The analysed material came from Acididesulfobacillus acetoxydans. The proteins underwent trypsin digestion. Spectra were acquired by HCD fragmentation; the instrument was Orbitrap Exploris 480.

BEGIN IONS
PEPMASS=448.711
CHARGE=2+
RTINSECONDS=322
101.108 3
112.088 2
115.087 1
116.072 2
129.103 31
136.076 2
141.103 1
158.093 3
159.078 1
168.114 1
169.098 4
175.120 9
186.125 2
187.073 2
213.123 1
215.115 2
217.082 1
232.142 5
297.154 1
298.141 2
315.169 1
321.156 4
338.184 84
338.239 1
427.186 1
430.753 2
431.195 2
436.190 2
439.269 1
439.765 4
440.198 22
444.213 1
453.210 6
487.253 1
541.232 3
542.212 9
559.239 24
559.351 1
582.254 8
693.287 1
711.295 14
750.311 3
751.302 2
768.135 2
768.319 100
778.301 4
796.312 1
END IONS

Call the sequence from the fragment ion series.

The neutral mass of the precursor (m/z 448.711, 2+) is 895.407 Da.

Series: y; read from: C-terminus; start: water plus a proton (19.018):
y1 175.120: +156.102 = R
y2 338.184: +163.064 = Y
y3 453.210: +115.026 = D
y4 582.254: +129.044 = E
y5 711.295: +129.041 = E
y6 768.319: +57.024 = G
Difference between MH+ and the last y ion: 128.10 = K

Take a proton (1.007) as the start and read the b series from the N-terminus:
b2 186.125: +185.118 = a gap consistent with G + K
b3 315.169: +129.044 = E
b4 444.213: +129.044 = E
b5 559.239: +115.026 = D
Interval from the last b ion to the full peptide (MH+ less H2O): 319.17 = a gap consistent with R + Y

Peptide matched to the spectrum: KGEEDYR, computed mass 895.404 Da.

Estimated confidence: confident
Fragment assignments: 101.108 = a1; 112.088 = imm R-NH3; 136.076 = imm Y; 158.093 = y1-NH3; 159.078 = GE-CO internal; 168.114 = b2-H2O; 169.098 = b2-NH3; 175.120 = y1; 186.125 = b2; 187.073 = GE internal; 297.154 = b3-H2O; 298.141 = b3-NH3; 315.169 = b3; 321.156 = y2-NH3; 338.184 = y2; 427.186 = b4-NH3; 436.190 = y3-NH3; 440.198 = p-NH3++; 444.213 = b4; 453.210 = y3; 541.232 = b5-H2O; 542.212 = b5-NH3; 559.239 = b5; 582.254 = y4; 693.287 = y5-H2O; 711.295 = y5; 750.311 = y6-H2O; 768.319 = y6